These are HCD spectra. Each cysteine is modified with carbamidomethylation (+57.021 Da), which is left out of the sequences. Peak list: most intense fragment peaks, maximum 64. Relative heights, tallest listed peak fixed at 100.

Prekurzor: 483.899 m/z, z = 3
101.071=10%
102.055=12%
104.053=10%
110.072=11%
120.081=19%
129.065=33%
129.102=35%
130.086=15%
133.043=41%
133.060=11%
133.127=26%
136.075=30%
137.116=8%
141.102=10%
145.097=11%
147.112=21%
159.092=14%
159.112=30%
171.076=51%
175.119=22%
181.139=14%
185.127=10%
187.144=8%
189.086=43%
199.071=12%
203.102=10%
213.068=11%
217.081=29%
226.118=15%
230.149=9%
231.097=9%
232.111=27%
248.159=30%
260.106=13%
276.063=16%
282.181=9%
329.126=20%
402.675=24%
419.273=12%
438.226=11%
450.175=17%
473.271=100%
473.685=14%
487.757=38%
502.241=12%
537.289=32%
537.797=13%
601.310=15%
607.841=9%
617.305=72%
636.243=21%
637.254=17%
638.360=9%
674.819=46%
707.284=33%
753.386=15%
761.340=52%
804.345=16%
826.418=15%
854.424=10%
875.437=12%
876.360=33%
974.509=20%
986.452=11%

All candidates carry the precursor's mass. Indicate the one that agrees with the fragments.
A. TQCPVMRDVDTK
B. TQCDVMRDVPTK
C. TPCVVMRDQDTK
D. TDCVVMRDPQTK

It's D: TDCVVMRDPQTK. Matched b and y ions stand at 3 for A, 4 for B, 3 for C and 11 for D.

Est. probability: 99%
Assignments: 101.071 (immonium Q); 104.053 (immonium M); 129.102 (y1-H2O); 130.086 (y1-NH3); 133.043 (immonium C(cam)); 147.112 (y1); 189.086 (a2); 199.071 (b2-H2O); 217.081 (b2); 230.149 (y2-H2O); 248.159 (y2); 438.226 (y7 2+); 473.271 (y4); 487.757 (y8 2+); 502.241 (int. VMRD); 537.289 (y9 2+); 617.305 (y10 2+); 674.819 (y11 2+); 875.437 (y7); 974.509 (y8)